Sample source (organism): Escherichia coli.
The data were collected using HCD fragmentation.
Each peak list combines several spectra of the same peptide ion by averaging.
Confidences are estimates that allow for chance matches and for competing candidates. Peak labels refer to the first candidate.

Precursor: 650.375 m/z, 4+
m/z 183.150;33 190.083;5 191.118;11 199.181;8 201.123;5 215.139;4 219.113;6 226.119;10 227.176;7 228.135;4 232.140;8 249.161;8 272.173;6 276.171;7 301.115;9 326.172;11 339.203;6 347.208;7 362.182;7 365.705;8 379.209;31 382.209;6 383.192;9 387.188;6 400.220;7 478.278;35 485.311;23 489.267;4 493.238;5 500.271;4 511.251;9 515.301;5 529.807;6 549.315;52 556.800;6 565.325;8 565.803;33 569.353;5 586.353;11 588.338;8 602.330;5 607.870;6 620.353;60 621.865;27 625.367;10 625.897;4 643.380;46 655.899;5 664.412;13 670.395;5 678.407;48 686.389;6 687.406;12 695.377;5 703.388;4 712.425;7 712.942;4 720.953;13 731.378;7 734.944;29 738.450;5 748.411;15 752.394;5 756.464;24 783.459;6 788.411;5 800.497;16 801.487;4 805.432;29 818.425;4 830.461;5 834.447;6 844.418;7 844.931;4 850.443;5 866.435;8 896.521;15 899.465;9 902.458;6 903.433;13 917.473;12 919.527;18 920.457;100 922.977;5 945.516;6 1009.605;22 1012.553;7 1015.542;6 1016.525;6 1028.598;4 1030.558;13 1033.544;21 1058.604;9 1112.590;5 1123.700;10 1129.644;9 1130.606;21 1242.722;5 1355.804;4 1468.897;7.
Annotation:
* 191.12 = a2+
* 199.18 = LL-CO internal
* 219.11 = b2+
* 227.18 = LL internal
* 232.14 = y2+
* 276.17 = FK internal
* 301.12 = N(deam)GQ internal
* 326.17 = PLN(deam) internal
* 347.21 = b3+
* 362.18 = y3-NH3+
* 379.21 = y3+
* 383.19 = PLN(deam)G internal
* 478.28 = y4+
* 511.25 = PLN(deam)GQ internal
* 515.30 = b5+
* 529.81 = b10++
* 549.32 = y5+
* 565.33 = b11++
* 565.80 = y11++
* 602.33 = b6+
* 620.35 = y6+
* 621.87 = b12++
* 678.41 = b13++
* 731.38 = y7-NH3+
* 734.94 = b14++
* 748.41 = y7+
* 788.41 = y8-NH3+
* 805.43 = y8+
* 903.43 = y9-NH3+
* 920.46 = y9+
* 945.52 = b9+
* 1016.53 = y10-NH3+
* 1033.54 = y10+
* 1058.60 = b10+
* 1129.64 = b11+
* 1130.61 = y11+
* 1242.72 = b12+
* 1355.80 = b13+
* 1468.90 = b14+
Candidate: AFKPASTNKIALLLPLN(deam)GQAAVFGR
Estimated confidence: 99%
Mods: deamidation on N17 | Elemental formula: C120H196N32O32 | Source protein: Penicillin-binding protein activator LpoA (lpoA, P45464) | Organism: Escherichia coli